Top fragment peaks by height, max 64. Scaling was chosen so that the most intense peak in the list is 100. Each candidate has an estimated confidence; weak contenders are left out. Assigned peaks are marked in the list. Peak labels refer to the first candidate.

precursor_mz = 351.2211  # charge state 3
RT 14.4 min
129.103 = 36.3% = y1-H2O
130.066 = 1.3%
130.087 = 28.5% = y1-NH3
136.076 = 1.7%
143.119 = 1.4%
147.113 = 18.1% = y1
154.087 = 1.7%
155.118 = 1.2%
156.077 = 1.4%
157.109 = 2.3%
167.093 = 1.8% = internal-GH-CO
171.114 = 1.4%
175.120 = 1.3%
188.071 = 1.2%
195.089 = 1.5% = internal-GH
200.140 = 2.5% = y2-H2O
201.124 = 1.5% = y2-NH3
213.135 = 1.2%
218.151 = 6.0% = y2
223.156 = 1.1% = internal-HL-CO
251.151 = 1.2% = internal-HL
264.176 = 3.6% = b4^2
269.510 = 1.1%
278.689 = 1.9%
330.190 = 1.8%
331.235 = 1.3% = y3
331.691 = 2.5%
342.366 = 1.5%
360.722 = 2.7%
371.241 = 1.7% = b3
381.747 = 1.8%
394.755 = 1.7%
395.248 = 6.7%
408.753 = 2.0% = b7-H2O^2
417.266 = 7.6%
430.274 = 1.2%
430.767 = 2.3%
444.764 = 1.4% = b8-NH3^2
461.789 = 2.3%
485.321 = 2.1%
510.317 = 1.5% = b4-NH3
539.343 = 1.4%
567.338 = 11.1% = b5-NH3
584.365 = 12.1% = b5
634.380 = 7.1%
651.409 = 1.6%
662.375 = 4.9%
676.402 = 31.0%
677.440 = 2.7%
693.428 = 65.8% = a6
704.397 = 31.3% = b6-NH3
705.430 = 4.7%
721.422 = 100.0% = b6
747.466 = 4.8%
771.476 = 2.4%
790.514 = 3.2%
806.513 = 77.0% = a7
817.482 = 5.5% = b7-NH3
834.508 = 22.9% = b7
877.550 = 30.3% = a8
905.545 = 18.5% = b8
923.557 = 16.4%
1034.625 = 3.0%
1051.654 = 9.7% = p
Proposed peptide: RTLRGHLAK
Confidence in the match: near certain, 99%
Runners-up: none
Elemental formula: C45H82N18O11
Calculated monoisotopic mass: 1050.6410 Da
Precursor error: +0.4 ppm
Matched intensity: 78%
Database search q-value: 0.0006
Measured neutral mass: 1050.641 Da
Stretches of unproven order: R1-L3

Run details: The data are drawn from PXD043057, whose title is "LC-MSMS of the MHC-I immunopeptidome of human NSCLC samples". Species: Homo sapiens. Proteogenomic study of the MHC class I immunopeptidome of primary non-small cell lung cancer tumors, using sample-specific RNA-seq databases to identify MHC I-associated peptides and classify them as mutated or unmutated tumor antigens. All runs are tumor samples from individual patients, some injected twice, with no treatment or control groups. Conditions of this sample: material: lung tumor tissue; clinical group: non-small cell lung carcinoma; extract: MHC class I immunoprecipitation (W6/32), eluted peptides. Protease: none. What were the spectra measured on? orbitrap.